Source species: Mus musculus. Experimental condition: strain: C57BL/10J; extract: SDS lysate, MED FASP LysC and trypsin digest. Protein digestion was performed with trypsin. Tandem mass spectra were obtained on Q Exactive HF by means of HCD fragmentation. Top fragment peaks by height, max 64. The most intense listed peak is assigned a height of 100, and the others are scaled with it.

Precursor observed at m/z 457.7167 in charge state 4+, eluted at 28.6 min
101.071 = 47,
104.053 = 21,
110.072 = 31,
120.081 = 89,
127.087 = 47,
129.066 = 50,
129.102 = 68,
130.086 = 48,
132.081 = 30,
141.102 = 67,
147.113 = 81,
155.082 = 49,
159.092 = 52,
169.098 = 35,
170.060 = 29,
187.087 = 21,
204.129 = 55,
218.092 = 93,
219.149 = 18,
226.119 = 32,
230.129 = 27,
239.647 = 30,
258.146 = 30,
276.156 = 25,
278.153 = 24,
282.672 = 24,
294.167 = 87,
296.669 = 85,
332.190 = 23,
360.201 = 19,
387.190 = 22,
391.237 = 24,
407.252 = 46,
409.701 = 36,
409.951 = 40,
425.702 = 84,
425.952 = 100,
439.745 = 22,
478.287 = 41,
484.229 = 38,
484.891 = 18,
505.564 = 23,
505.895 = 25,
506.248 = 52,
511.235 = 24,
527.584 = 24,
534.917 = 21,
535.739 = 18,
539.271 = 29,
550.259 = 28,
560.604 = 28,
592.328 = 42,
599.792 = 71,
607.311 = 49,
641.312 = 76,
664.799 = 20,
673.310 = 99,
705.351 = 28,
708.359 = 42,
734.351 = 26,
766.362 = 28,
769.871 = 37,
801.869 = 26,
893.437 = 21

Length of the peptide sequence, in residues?
Residues: 16.

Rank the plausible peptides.
AGPAWM(ox)VTRNEGHEEK (95%)

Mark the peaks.
425.952 = y14++++ isotope | 673.310 = y11++ | 425.702 = y14++++ | 147.113 = y1+ | 641.312 = y11-CH4SO++ | 599.792 = y10++ | 129.102 = y1-H2O+ | 159.092 = Imm-W | 129.066 = b2+ | 130.086 = y1-NH3+ | 101.071 = a2+ | 769.871 = y13-CH4SO++ | 226.119 = b3+ | 110.072 = Imm-H | 258.146 = y2-H2O+ | 766.362 = y12++ | 550.259 = y9++ | 801.869 = y13++ | 734.351 = y12-CH4SO++ | 276.156 = y2+ | 511.235 = y12+++ | 387.190 = y3-H2O+ | 104.053 = Imm-M | 534.917 = y13+++ | 664.799 = y11-NH3++